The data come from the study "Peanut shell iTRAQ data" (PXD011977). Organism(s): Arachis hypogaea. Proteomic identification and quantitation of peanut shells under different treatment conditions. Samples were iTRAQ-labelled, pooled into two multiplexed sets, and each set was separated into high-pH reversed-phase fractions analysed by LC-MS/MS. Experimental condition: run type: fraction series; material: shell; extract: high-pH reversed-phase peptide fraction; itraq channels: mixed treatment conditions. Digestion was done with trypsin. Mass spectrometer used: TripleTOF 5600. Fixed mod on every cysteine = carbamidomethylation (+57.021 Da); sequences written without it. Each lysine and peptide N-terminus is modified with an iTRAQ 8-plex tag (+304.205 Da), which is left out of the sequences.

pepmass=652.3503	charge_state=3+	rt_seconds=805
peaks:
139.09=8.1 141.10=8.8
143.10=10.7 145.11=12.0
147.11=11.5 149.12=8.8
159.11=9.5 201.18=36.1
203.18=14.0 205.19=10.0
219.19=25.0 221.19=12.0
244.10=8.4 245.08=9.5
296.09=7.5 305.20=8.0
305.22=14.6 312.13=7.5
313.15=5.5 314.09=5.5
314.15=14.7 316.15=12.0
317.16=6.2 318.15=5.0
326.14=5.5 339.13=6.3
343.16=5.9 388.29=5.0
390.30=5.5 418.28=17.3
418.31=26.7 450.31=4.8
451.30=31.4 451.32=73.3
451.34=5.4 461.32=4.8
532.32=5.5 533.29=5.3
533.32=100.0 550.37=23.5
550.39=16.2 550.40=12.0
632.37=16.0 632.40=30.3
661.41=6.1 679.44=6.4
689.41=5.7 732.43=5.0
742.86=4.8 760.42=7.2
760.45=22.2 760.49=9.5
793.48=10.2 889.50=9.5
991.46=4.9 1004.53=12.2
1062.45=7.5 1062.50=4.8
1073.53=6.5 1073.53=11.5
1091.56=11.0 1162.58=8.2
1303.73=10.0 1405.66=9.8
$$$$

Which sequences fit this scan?
1) IDVQEDSANEVK	0.99

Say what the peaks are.
- b2, 533.32
- y1, 451.32
- b3, 632.40
- b4, 760.45
- y2, 550.39
- intact tag, 305.22
- b6, 1004.53
- b7-H2O, 1073.53
- b7, 1091.56
- y4, 793.48
- b10, 1405.66
- b5, 889.50
- b8, 1162.58
- y3-H2O, 661.41
- a1, 390.30